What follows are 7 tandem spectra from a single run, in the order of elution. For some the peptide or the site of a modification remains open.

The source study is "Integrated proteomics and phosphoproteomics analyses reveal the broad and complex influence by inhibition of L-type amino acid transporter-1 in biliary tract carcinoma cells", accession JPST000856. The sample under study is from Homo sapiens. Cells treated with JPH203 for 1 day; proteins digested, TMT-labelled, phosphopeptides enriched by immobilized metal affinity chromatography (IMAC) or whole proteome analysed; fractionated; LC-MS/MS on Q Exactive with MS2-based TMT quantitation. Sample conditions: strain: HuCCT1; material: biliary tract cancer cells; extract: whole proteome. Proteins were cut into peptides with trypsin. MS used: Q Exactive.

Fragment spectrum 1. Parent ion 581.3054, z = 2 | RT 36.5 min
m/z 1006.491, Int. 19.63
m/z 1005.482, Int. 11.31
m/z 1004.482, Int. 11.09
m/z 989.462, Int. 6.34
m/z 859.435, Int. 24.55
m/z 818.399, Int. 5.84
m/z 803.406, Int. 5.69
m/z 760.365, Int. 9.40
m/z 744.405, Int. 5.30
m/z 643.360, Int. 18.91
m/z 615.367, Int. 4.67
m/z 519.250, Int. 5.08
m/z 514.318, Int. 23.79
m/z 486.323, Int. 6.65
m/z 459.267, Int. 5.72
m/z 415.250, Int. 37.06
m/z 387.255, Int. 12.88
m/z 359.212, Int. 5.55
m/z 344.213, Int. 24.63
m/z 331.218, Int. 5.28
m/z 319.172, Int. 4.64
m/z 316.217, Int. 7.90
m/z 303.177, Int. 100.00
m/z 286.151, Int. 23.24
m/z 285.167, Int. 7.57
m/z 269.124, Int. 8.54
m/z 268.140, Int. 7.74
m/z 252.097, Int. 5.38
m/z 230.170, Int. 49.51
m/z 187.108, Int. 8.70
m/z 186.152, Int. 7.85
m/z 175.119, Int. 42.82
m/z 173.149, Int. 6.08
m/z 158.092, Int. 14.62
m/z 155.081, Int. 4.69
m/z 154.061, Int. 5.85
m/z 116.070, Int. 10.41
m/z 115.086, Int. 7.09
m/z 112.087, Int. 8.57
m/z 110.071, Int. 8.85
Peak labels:
mz,ion
303.177,y2
230.170,intact tag
175.119,y1
415.250,b2
344.213,b1
859.435,b6
514.318,b3
286.151,y2-NH3
643.360,b4
158.092,y1-NH3
387.255,a2
112.087,imm(R-NH3)
316.217,a1
285.167,y2-H2O
486.323,a3
818.399,y7
744.405,b5
519.250,y4
615.367,a4
Rank 1: (tmt)-NAVETDQR 95%
From protein: Germinal-center associated nuclear protein (MCM3AP, O60318) | Observed mass: 1160.596 Da

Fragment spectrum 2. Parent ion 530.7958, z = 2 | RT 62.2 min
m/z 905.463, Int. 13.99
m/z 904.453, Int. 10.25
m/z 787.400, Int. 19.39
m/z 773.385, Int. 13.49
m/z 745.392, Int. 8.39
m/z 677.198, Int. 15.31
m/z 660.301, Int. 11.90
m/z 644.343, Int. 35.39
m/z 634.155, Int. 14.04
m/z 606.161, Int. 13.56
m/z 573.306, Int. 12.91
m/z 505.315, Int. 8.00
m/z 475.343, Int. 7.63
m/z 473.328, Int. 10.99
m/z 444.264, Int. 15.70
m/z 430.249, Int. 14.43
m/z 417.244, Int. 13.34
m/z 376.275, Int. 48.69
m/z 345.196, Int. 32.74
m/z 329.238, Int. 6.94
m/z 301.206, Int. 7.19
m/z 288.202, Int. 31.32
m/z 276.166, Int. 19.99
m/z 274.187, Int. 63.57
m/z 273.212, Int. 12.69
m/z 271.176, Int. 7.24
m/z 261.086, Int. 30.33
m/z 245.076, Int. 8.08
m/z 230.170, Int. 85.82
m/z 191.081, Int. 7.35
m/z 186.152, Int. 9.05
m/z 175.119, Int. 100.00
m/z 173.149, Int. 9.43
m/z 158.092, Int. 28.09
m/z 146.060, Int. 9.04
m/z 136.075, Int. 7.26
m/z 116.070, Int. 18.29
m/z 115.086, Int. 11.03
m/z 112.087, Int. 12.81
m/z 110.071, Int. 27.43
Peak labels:
mz,ion
175.119,y1
230.170,intact tag
644.343,b4
288.202,y2
158.092,y1-NH3
430.249,b2
773.385,b5
417.244,y3
112.087,imm(R-NH3)
273.212,a1
745.392,a5
271.176,y2-NH3
301.206,b1
Rank 1: (tmt)-AEVDELR 70%; else other 30%
Observed mass: 1059.577 Da

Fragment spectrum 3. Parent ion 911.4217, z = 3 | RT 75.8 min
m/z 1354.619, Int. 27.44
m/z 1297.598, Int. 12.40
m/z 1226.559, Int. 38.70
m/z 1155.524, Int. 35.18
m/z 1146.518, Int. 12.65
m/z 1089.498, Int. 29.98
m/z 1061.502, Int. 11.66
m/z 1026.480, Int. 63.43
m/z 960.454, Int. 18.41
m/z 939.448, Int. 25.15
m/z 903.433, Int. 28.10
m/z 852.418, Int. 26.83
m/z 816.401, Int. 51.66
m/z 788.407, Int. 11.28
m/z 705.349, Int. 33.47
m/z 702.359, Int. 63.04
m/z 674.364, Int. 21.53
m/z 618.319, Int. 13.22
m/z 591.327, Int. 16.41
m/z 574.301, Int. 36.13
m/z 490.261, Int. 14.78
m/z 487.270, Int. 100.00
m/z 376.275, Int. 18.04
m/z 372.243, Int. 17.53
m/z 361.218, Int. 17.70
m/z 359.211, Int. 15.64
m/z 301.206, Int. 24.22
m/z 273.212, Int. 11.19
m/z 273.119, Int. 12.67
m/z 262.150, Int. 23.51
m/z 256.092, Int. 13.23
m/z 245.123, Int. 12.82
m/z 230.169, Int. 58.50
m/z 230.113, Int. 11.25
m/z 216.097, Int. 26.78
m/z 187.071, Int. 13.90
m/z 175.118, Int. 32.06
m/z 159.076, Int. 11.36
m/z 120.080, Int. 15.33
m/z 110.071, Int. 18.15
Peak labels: no ion series assigned
Rank 1: no peptide assigned
Observed mass: 2731.243 Da

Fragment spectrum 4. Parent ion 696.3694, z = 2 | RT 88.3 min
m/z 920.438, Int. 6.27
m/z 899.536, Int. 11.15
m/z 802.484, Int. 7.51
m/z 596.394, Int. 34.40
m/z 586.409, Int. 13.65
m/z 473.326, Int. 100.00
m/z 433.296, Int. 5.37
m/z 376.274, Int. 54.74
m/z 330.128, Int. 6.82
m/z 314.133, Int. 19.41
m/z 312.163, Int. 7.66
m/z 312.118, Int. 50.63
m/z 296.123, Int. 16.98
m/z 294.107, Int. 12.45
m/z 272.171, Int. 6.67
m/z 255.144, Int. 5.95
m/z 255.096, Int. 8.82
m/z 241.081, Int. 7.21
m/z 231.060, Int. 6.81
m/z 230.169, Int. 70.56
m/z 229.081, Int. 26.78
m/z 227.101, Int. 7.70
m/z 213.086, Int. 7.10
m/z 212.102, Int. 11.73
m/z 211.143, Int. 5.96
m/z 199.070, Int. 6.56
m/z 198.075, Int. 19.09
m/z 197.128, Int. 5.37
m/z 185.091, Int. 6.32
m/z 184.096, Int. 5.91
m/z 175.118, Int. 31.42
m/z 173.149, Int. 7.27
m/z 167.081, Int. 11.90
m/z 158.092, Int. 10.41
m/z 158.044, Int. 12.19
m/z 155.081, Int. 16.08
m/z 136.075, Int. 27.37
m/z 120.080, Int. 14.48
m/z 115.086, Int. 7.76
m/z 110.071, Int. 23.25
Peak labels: no ion series assigned
Rank 1: unknown
Observed mass: 1390.724 Da

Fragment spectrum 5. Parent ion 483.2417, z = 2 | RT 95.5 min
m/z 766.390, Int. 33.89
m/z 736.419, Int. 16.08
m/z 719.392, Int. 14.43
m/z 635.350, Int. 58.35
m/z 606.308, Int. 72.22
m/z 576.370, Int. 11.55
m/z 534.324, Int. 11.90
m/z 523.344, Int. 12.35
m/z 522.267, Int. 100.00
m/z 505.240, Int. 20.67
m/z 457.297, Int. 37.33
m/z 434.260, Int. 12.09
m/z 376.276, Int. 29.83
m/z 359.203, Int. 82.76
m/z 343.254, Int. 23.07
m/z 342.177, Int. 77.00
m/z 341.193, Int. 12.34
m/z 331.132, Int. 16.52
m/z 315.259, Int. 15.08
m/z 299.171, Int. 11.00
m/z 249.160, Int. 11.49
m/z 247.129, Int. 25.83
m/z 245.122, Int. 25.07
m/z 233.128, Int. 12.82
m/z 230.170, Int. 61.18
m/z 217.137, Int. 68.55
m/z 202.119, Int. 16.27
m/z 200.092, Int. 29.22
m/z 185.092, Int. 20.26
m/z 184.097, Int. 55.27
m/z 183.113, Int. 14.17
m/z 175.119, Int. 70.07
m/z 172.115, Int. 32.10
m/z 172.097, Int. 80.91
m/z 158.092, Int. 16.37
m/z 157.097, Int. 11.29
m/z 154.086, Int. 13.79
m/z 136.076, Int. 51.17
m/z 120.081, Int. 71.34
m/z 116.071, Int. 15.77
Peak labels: no ion series assigned
Rank 1: unidentified
Observed mass: 964.469 Da

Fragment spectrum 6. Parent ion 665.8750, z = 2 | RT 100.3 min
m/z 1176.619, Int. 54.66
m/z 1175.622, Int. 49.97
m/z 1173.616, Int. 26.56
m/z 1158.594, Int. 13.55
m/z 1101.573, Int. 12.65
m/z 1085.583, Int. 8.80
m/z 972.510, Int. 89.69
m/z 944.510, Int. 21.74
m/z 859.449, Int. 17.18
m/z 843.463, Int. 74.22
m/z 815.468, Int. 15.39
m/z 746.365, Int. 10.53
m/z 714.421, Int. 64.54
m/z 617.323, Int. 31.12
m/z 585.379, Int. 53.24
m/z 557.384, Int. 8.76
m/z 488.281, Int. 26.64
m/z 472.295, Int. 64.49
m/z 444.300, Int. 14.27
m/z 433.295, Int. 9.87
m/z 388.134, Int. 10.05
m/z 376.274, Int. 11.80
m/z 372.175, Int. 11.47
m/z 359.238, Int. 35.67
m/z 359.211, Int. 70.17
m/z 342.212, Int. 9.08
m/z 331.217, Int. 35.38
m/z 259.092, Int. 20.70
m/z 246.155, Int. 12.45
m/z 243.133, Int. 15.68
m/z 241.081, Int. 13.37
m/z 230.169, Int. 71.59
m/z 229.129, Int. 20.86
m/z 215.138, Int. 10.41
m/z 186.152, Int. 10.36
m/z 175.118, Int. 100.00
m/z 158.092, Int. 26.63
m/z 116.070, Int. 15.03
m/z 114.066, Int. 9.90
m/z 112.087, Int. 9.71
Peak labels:
mz,ion
175.118,y1
972.510,b6
843.463,b5
230.169,intact tag
714.421,b4
472.295,b2
585.379,b3
359.238,y3
617.323,y5
488.281,y4
158.092,y1-NH3
944.510,a6
259.092,int. EE
859.449,y7
243.133,int. EL
815.468,a5
444.300,a2
241.081,int. EE-H2O
372.175,int. ELE
746.365,y6
215.138,int. EL-CO
388.134,int. EEE
112.087,imm(R-NH3)
342.212,y3-NH3
557.384,a3
Rank 1: (tmt)-IELEEEALR 35%; else (tmt)-IEELEEALR 30%; else (tmt)-IEELEELAR 10%; else other 25%
Observed mass: 1329.735 Da

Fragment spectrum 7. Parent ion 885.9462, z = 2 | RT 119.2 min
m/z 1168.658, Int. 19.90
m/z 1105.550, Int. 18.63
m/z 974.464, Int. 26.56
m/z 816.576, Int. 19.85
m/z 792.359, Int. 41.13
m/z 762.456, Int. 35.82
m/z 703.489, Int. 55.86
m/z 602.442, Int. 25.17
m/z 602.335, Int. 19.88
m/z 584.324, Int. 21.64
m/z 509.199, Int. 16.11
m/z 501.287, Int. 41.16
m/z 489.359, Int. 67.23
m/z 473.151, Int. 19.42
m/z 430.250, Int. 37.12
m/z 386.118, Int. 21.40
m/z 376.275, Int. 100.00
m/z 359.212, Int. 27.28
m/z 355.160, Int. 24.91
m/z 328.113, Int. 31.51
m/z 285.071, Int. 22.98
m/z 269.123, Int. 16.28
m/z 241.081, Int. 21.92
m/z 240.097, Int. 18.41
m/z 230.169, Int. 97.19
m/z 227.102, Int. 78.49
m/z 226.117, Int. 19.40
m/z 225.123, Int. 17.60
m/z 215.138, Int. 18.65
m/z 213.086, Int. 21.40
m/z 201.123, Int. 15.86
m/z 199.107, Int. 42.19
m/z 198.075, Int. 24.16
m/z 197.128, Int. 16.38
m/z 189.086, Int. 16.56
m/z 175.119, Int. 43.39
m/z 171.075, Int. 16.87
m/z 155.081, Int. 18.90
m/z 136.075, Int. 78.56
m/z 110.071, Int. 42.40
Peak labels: no ion series assigned
Rank 1: no peptide assigned
Observed mass: 1769.878 Da